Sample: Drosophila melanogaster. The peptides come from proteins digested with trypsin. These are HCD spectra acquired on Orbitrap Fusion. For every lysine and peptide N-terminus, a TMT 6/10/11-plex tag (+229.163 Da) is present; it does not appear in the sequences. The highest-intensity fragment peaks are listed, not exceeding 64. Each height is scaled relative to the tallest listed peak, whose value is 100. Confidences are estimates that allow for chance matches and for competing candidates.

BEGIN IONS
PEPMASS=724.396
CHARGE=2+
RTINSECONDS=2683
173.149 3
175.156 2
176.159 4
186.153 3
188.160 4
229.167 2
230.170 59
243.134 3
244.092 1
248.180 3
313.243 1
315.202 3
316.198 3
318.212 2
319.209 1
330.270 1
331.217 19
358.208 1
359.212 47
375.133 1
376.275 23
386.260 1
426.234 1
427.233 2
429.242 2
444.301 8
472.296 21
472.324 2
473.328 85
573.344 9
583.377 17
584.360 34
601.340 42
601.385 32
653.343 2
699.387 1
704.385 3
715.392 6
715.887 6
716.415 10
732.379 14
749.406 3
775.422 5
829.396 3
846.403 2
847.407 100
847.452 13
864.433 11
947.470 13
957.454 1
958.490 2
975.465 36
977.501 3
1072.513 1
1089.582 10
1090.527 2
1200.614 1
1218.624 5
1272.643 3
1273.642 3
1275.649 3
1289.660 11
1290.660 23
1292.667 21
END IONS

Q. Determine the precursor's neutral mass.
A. 1446.777 Da [(m/z − 1.00728) × 2].

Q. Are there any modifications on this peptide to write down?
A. No, none to report.

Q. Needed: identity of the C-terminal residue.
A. K (lysine).

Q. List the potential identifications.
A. ELEMDQPK
ID confidence: firm

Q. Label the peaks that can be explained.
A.
whole tag: 230.170
int LE: 243.134
int DQ: 244.092
a1: 331.217
b1: 359.212
int MDQ: 375.133
y1: 376.275
a2: 444.301
b2: 472.296
y2: 473.328
a3: 573.344
y3-H2O: 583.377
y3-NH3: 584.360
b3: 601.340
y3: 601.385
y4-NH3: 699.387
a4: 704.385
precursor-H2O²⁺: 715.392
precursor-NH3²⁺: 715.887
y4: 716.415
b4: 732.379
b5-H2O: 829.396
b5: 847.407
y5: 847.452
a6: 947.470
b6-H2O: 957.454
y6-H2O: 958.490
b6: 975.465
b7: 1072.513
y7: 1089.582

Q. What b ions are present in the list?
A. b1, b2, b3, b4, b5, b6 and b7.

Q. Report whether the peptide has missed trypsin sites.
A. Missed cleavages: none.

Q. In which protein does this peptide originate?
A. Intermembrane lipid transfer protein Vps13 (Vps13, A1Z713), residues 125 to 132.

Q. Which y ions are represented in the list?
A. y1, y2, y3, y4, y5 and y7.